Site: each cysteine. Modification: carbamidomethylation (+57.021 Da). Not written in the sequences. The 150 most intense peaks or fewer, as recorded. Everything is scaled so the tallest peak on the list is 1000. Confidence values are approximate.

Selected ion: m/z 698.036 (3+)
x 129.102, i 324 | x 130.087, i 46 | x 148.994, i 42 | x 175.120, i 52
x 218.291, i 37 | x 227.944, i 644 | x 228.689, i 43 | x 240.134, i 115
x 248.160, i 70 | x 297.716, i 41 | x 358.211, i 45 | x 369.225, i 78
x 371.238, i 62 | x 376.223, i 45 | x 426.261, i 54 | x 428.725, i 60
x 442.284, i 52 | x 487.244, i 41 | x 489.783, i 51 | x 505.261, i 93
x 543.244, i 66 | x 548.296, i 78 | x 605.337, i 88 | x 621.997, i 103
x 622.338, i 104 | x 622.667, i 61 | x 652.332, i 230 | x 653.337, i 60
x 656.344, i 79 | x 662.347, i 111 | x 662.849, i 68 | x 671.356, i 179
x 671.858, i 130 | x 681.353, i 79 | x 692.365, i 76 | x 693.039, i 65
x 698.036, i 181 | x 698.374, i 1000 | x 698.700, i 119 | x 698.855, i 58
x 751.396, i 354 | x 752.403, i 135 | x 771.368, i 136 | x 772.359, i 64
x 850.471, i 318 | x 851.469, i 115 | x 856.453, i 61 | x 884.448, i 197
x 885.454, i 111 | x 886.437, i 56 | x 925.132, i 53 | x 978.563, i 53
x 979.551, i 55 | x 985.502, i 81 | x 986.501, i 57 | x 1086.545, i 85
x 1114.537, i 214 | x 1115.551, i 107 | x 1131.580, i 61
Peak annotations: 248.160 (y2), 376.223 (y3), 505.261 (y4), 652.332 (y5), 751.396 (y6), 850.471 (y7), 978.563 (y8), 489.783 (y8++), 621.997 (y16+++), 771.368 (b7), 884.448 (b8), 985.502 (b9), 1114.537 (b10), 671.356 (b12++), 129.102 (y1-H2O), 130.087 (y1-NH3), 358.211 (y3-H2O), 487.244 (y4-H2O), 662.347 (b12-H2O++), 856.453 (a8), 1086.545 (a10), 692.365 (prec-NH3+++), 698.036 (prec+++), 653.337 (y5 iso1), 662.849 (b12-H2O++ iso1), 671.858 (b12++ iso1), 752.403 (y6 iso1), 851.469 (y7 iso1), 885.454 (b8 iso1), 986.501 (b9 iso1)
Leading candidate: LDEREAGITEKVVFEQTK
Probability correct: 99%
PTMs: none
Elemental formula: C91H150N24O32
Calculated monoisotopic mass: 2091.0848 Da
Explained intensity: 52%
Bond coverage: 11 of 17
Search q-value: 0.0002
Observed mass: 2091.086 Da
Stretches of unproven order: L1-D2, E3-G7, T17-K18

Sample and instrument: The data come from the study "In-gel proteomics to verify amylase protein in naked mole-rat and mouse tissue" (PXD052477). The study's record names Mus musculus and Heterocephalus glaber. Experimental condition: extract: in-gel tryptic digest. Peptides were generated by digestion with trypsin. MS/MS on Orbitrap Exploris 480, fragmentation by HCD.